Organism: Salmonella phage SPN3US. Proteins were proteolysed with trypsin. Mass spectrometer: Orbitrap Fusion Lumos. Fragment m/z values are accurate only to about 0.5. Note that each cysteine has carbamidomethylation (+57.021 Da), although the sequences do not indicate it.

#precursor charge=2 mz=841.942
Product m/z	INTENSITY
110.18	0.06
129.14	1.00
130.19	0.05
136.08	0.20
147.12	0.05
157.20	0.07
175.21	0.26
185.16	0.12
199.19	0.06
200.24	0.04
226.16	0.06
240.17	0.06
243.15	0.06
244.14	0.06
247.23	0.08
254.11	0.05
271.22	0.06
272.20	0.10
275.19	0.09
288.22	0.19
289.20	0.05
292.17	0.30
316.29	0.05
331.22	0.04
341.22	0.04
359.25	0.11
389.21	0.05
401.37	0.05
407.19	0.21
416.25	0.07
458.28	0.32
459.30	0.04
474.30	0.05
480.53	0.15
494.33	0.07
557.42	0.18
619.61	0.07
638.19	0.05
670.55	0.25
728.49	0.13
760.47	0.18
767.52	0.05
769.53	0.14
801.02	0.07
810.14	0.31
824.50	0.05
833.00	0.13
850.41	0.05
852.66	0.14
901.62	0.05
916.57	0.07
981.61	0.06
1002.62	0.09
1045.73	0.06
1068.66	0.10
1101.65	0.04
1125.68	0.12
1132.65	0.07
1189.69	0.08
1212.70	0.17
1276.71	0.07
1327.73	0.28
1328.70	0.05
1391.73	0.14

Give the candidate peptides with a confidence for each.
YKDSGSEM(ox)VLVGLLR [0.99]

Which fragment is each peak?
175.21: y1+
288.22: y2+
401.37: y3+
458.28: y4+
557.42: y5+
670.55: y6+
769.53: y7+
916.57: y8+
1045.73: y9+
1132.65: y10+
1189.69: y11+
1276.71: y12+
1391.73: y13+
760.47: y14++
292.17: b2+
407.19: b3+
494.33: b4+
638.19: b6+
157.20: y1-H2O+
271.22: y2-NH3+
275.19: b2-NH3+
389.21: b3-H2O+
833.00: precursor-H2O++
459.30: y4+ 13C

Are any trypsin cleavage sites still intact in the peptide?
1 missed: after K2.